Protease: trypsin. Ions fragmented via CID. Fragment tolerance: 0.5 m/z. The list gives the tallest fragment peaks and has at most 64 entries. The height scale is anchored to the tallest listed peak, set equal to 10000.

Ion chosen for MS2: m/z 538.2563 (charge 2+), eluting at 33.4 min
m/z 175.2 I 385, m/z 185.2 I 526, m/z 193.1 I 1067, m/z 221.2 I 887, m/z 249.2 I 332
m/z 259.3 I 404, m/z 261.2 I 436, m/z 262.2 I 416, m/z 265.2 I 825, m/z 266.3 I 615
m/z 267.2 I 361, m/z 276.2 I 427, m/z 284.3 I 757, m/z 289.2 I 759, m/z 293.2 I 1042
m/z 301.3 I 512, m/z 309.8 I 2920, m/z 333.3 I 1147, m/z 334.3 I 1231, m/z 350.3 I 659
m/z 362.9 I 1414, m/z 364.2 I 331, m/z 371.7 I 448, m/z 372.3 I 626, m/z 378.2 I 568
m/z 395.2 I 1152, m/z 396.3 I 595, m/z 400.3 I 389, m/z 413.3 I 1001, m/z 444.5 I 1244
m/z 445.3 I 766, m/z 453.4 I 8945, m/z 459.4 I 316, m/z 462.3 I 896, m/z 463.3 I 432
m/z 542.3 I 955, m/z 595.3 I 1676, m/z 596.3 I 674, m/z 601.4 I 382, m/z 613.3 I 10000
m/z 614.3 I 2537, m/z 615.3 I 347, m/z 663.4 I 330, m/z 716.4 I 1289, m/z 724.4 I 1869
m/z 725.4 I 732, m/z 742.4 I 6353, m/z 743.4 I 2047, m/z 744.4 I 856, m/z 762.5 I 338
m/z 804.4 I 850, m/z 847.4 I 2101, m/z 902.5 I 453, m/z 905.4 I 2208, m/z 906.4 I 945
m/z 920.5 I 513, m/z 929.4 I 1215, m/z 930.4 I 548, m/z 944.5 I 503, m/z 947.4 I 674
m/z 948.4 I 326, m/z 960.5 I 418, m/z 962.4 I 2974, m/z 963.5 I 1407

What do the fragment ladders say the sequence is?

The neutral mass of the precursor (m/z 538.2563, 2+) is 1074.498 Da.

y ions: C-terminus first, starting mass water plus a proton (19.018):
y2 284.3: +265.3 = a gap, perhaps H + K/Q
y3 413.3: +129.0 = E
y4 542.3: +129.0 = E
y5 613.3: +71.0 = A
y6 742.4: +129.1 = E
y7 905.4: +163.0 = Y
y8 962.4: +57.0 = G
Interval from the last y ion to the full peptide (MH+): 113.1 = L/I

b series | from N-terminus | start H+ (1.007):
b? 334.3: +333.3 = a gap, perhaps F + W, or M(+15.99) + W
b? 463.3: +129.0 = E
b? 663.4: +200.1 = a gap, perhaps A + E, or L/I + S, or T + V
b? 929.4: +266.0 = a gap, perhaps E + H
Whole peptide (MH+, less water) minus the last b ion: 128.1 = K/Q

From b 929.4, y 284.3 and the neutral mass: 137.2 = H

The sequence assigned to this spectrum is LGYEAEEHK, and its computed mass is 1074.498 Da. The masses do not tell L from I or K from Q, so that choice is not read from the ladders.

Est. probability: 0.99
Ion assignments:
- 284.3: y2
- 334.3: b3
- 362.9: y6-H2O++
- 371.7: y6++
- 395.2: y3-H2O
- 413.3: y3
- 453.4: y7++
- 463.3: b4
- 542.3: y4
- 595.3: y5-H2O
- 613.3: y5
- 614.3: y5 13C
- 663.4: b6
- 724.4: y6-H2O
- 742.4: y6
- 743.4: y6 13C
- 905.4: y7
- 906.4: y7 13C
- 929.4: b8
- 930.4: b8 13C
- 944.5: y8-H2O
- 962.4: y8
- 963.5: y8 13C